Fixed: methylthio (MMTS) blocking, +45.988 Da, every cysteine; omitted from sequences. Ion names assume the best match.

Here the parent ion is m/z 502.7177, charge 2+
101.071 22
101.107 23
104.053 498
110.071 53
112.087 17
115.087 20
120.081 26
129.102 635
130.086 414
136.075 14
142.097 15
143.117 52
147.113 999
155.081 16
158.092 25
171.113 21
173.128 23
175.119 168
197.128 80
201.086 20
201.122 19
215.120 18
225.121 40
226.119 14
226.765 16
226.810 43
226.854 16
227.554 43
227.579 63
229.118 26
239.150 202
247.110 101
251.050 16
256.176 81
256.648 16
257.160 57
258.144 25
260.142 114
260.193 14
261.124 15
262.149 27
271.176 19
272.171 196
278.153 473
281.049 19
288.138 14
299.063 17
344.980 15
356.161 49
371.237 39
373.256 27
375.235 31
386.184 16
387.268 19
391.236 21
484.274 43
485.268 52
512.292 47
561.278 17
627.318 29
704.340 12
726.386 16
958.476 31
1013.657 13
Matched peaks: 175.12 is y1 | 262.15 is y2 | 375.24 is y3 | 512.29 is y4 | 256.65 is y4 2+ | 627.32 is y5 | 726.39 is y6 | 158.09 is y1-NH3 | 251.05 is a2 | 110.07 is imm. H | 112.09 is imm. R-NH3
Interpretation: ECVDHLSR
Certainty: 0.90
Modifications: only the fixed ones
Molecular formula: C39H65N13O14S2
Monoisotopic mass: 1003.4215 Da
Precursor mass error: -0.7 ppm
Matched intensity: 8%
Bonds covered: 6 of 7
From protein: Wings apart-like protein homolog (WAPL, Q7Z5K2)
Position in protein: 830-837
Species: Homo sapiens
Neutral mass: 1003.421 Da

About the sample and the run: Material from Homo sapiens was analysed. The study introduces a peroxisome-targeted 3XHA epitope tag (PEROXO-Tag) and an anti-HA immunoprecipitation workflow for rapid isolation of peroxisomes from HEK293T cells, characterised by proteomics. Recorded for this sample: strain: HEK293T; material: whole-cell lysate; extract: none (whole-cell digest); pool: Control-PEROXO and HA-PEROXO cells combined, high pH fractionated. The digestion used trypsin. MS used: Q Exactive HF-X.